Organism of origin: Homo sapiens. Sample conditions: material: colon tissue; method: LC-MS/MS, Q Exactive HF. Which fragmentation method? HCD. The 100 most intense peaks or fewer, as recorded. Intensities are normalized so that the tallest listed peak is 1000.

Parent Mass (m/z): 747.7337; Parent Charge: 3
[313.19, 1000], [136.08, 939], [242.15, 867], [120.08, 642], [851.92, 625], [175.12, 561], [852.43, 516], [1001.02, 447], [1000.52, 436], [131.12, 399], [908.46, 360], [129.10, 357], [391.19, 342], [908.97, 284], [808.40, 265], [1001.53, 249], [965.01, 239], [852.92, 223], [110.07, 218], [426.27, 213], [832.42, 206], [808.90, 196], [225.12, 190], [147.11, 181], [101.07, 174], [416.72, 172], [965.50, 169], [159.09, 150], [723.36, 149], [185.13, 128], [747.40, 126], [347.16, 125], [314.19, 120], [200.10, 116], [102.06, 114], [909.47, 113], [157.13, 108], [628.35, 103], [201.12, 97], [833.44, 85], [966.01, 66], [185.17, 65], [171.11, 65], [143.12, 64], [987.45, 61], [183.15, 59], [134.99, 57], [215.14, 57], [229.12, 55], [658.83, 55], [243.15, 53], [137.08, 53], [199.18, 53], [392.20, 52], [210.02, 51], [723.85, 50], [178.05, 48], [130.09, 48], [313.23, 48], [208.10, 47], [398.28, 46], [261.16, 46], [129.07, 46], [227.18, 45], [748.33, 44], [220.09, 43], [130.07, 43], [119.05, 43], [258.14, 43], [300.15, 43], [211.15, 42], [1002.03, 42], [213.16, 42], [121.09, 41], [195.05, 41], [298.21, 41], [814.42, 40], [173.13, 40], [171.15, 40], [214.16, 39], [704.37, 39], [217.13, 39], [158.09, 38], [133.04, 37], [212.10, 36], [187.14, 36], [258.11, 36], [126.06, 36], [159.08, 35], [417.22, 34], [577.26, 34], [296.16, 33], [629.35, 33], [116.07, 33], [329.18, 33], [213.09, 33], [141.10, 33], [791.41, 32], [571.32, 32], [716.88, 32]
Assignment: IQALISGIEAQLGDVRADSER
Conf.: 0.99
Competing matches: n/a
Molecular formula: C94H161N29O34; Calculated monoisotopic mass: 2240.1761 Da; Precursor error: +1.4 ppm; Explained intensity: 65%; Protein match: Keratin, type I cytoskeletal 19 (KRT19, P08727); Measured neutral mass: 2240.179 Da
Annotation: imm(Q) 101.07, imm(E) 102.06, internal GI-CO 143.12, internal AL-CO 157.13, y1-NH3+ 158.09, internal GI 171.11, internal IS-CO 173.13, y1+ 175.12, internal AL 185.13, internal LI-CO 199.18, internal QA 200.10, internal IS 201.12, a2+ 214.16, b2-NH3+ 225.12, internal LI 227.18, b2+ 242.15, b2+ isotope 243.15, internal ISG 258.14, b3-NH3+ 296.16, internal ALI 298.21, internal GIE 300.15, b3+ 313.19, b3+ isotope 314.19, y3+ 391.19, y3+ isotope 392.20, a4+ 398.28, y7++ 416.72, y7++ isotope 417.22, b4+ 426.27, y5+ 577.26, y12++ 658.83, y13++ 723.36, y13++ isotope 723.85, y15++ 808.40, y15++ isotope 808.90, y7-H2O+ 814.42, y7+ 832.42, y7+ isotope 833.44, y16++ 851.92, y16++ isotope 852.43, y17++ 908.46, y17++ isotope 908.97, y17++ 2nd isotope 909.47, y18++ 965.01, y18++ isotope 965.50, y18++ 2nd isotope 966.01, y9-NH3+ 987.45, y19++ 1000.52, y19++ isotope 1001.02, y19++ 2nd isotope 1001.53, y19++ 3rd isotope 1002.03